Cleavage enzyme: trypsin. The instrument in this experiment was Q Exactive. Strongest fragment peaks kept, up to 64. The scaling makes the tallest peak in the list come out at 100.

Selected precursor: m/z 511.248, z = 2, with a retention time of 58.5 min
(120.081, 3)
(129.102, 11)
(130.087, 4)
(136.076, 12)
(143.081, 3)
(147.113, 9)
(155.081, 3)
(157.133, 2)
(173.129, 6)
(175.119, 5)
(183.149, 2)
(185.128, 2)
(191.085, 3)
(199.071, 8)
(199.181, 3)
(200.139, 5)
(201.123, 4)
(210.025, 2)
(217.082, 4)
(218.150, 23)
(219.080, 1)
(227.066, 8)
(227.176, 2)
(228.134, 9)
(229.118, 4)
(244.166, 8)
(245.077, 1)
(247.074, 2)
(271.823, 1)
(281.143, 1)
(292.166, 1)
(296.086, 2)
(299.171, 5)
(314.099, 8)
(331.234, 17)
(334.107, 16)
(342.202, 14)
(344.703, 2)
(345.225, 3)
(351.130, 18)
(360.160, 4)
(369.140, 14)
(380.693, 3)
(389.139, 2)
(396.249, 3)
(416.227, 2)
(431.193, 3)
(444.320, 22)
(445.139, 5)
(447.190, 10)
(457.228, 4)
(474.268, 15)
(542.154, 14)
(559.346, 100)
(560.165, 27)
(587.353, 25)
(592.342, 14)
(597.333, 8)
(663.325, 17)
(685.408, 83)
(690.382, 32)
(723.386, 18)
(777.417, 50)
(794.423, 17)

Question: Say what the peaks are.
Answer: 129.102 [y1-H2O] | 130.087 [y1-NH3] | 147.113 [y1] | 157.133 [internal IA-CO] | 185.128 [internal IA] | 191.085 [internal SM-CO] | 199.181 [internal LI-CO] | 200.139 [y2-H2O] | 201.123 [y2-NH3] | 217.082 [a2] | 218.150 [y2] | 219.080 [internal SM] | 227.066 [b2-H2O] | 227.176 [internal LI] | 229.118 [internal DL] | 245.077 [b2] | 247.074 [internal MD] | 314.099 [b3-H2O] | 331.234 [y3] | 334.107 [internal DSM] | 342.202 [internal DLI] | 360.160 [internal MDL] | 444.320 [y4] | 445.139 [b4-H2O] | 447.190 [internal SMDL] | 559.346 [y5] | 560.165 [b5-H2O] | 690.382 [y6] | 777.417 [y7]

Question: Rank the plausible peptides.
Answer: EDSMDLIAK
Estimated confidence: almost certain, 99%

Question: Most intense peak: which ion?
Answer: m/z 559.346 is due to y5, that is, the last 5 residues (DLIAK), charge 1+.